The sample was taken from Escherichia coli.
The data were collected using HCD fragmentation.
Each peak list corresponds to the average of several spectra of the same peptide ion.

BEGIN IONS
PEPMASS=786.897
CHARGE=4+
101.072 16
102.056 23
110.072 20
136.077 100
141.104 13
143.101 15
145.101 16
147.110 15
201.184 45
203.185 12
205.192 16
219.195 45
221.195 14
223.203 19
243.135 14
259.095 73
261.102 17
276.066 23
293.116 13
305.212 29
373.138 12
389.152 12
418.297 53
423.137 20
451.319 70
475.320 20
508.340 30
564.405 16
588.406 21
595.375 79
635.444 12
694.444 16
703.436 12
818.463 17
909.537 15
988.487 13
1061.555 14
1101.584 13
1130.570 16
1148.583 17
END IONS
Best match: (+304.21)-IGIDDQDSYEFLC(+57.02)DFINTVSGK(+304.21) [almost certain]
Monoisotopic mass: 3143.5583 Da
Protein match: tRNA-dihydrouridine(20/20a) synthase (dusA, P32695)
Location: 156-177
Species: Escherichia coli
Assigned peaks: imm(Q) at 101.072; imm(E) at 102.056; imm(Y) at 136.077; internal C(+57.02)D at 276.066; internal YE at 293.116; tag ion at 305.212; internal LC(+57.02)D at 389.152; b1 at 418.297; internal C(+57.02)DF at 423.137; y1 at 451.319; b2 at 475.320; y2 at 508.340; b3 at 588.406; y3 at 595.375; y4 at 694.444; b4 at 703.436; b5 at 818.463; y6 at 909.537; b7 at 1061.555; b8-18 at 1130.570; b8 at 1148.583